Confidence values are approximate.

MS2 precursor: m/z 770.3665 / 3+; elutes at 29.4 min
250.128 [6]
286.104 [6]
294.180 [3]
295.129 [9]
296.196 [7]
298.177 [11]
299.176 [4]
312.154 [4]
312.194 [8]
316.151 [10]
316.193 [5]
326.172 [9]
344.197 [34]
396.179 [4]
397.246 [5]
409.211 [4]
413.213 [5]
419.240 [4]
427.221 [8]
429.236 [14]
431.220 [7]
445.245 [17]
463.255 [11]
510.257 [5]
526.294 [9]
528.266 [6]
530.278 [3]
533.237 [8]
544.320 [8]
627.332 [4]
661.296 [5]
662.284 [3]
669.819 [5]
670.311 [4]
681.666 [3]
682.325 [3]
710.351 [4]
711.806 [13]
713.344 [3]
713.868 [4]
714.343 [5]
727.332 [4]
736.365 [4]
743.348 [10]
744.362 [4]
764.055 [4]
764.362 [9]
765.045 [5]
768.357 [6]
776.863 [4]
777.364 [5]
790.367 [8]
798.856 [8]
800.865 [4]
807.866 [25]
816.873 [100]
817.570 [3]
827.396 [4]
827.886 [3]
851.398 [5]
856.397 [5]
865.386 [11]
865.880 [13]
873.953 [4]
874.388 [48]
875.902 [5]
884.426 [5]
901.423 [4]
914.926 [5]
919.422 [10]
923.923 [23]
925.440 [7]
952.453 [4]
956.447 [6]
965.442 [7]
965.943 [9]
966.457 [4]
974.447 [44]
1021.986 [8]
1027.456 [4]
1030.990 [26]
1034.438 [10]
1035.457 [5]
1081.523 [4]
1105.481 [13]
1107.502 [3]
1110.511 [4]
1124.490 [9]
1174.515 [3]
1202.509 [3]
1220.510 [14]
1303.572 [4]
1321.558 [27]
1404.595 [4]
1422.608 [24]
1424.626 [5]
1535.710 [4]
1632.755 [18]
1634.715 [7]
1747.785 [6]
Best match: FTLTVDPLTTDADEKEHTFE
ID confidence: uncertain, 50%
Alternative assignments: FTITVDPLTTDADEKEHTFE, uncertain, 50%
These differ only by I and L, which have the same mass.
Neutral mass: 2308.078 Da
Peak identities, assuming the first:
295.129  y2
396.179  y3
533.237  y4
662.284  y5
790.367  y6
919.422  y7
1034.438  y8
1105.481  y9
1220.510  y10
1321.558  y11
1422.608  y12
711.806  y12++
1535.710  y13
768.357  y13++
1632.755  y14
816.873  y14++
1747.785  y15
874.388  y15++
923.923  y16++
974.447  y17++
1030.990  y18++
463.255  b4
1081.523  b19++
1202.509  y10-H2O
1404.595  y12-H2O
807.866  y14-H2O++
865.386  y15-H2O++
865.880  y15-NH3++
914.926  y16-H2O++
965.442  y17-H2O++
965.943  y17-NH3++
1021.986  y18-H2O++
344.197  b3-H2O
445.245  b4-H2O
544.320  b5-H2O
764.362  precursor-H2O+++
294.180  PLT-H2O internal
312.154  VDP internal
312.194  PLT internal
316.151  TVD internal
326.172  DPL internal
427.221  DPLT internal
429.236  LTVD internal
528.266  PLTTD internal

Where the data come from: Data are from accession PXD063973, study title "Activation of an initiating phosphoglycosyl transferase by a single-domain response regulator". organism=Myxococcus xanthus DK 1622. Conditions of this sample: strain: DK1622 background; material: cells. For digestion, trypsin was used. Instrument = Orbitrap Exploris 480; fragmentation = HCD.